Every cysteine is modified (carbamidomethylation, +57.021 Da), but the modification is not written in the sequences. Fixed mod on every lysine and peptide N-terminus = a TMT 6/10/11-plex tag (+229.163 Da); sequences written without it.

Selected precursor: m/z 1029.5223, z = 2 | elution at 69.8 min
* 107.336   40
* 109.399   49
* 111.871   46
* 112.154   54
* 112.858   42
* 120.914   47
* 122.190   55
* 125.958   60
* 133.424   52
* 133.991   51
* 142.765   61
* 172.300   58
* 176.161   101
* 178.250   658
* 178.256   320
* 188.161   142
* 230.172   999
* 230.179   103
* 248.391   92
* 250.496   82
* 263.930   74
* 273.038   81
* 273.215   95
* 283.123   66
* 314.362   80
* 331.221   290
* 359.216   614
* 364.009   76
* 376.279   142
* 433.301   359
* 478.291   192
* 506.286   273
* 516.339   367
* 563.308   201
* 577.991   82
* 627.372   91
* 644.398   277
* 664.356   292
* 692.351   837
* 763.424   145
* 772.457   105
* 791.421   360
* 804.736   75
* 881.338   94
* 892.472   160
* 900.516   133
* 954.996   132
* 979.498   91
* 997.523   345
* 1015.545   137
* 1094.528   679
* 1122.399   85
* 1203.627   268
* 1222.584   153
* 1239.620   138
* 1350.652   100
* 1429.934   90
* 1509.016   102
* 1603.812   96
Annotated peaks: 376.279 (y_1 +K), 433.301 (y_2 +G), 359.216 (b_1 +E), 506.286 (b_2 +F), 563.308 (b_3 +G), 692.351 (b_4 +E), 791.421 (b_5 +V), 892.472 (b_6 +T), 979.498 (b_7 +S), 1094.528 (b_8 +D), 1222.584 (b_9 +Q), 1350.652 (b_10 +Q), 516.339 (y_3-64), 644.398 (y_4-64), 772.457 (y_5-64), 900.516 (y_6-64), 1015.545 (y_7-64), 1203.627 (y_9-64), 331.221 (a_1), 478.291 (a_2), 664.356 (a_4), 763.424 (a_5), 997.523 (precursor-64^2+), 230.172 (whole tag)
Putative peptide: EFGEVTSDQQQM[+15.9949]GK (confidence 99%)
Mods: oxidation on M12
Calculated mass: 2057.0141 Da
Observed mass: 2057.030 Da
Residues whose order the peaks leave open: Q11-M12

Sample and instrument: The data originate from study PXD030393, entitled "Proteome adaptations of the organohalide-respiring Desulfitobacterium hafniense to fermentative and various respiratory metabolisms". Sample from Desulfitobacterium hafniense DCB-2. Recorded for this sample: strain: DCB-2; material: cells; extract: OFF-Gel peptide fraction; fraction: 01. The protease used was trypsin. Note that the data were acquired on Orbitrap Fusion Lumos with HCD fragmentation.